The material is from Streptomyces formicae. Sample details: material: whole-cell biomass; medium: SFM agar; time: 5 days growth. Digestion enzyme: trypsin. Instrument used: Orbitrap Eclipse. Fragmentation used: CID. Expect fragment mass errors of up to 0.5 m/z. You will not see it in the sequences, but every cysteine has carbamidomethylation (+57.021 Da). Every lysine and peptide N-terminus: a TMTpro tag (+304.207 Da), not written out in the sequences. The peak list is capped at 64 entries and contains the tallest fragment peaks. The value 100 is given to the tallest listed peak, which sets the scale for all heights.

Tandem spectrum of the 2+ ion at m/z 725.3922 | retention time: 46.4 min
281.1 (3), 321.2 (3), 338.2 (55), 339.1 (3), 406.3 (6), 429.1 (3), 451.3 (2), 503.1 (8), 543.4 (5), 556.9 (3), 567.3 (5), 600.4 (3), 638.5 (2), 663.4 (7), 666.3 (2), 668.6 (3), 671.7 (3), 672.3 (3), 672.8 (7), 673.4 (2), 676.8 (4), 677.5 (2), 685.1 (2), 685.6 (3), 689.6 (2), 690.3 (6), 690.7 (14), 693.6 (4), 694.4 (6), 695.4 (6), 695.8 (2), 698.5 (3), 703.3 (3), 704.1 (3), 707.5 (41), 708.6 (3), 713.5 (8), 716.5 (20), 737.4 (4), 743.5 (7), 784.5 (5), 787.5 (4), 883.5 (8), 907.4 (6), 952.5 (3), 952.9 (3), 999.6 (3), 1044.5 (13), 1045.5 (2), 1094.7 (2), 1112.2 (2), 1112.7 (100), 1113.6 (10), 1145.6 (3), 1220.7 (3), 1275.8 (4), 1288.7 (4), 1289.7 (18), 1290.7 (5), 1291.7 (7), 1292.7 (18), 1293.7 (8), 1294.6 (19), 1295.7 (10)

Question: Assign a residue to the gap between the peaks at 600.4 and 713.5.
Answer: The observed gap, 113.1, agrees with the residue mass of leucine or isoleucine (L/I), 113.1.

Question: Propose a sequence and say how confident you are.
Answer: {"THGIAVGGDYR": "confident"}

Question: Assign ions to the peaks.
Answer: y2 (338.2), y5 (567.3), y6 (666.3), y7 (737.4), y9 (907.4), y10 (1044.5), b1 (406.3), b2 (543.4), b3 (600.4), b4 (713.5), b5 (784.5), b6 (883.5), b9 (1112.7), b10 (1275.8), y2-NH3 (321.2), b4-H2O (695.4), b9-H2O (1094.7), precursor-H2O(2+) (716.5), y10 M+1 (1045.5), b9 M+1 (1113.6)

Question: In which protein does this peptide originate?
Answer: Putative oxidoreductase (Putative secreted protein) (KY5_7082, A0A291QJV4), residues 267 to 277.

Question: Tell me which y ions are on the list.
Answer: y2, y5, y6, y7, y9 and y10.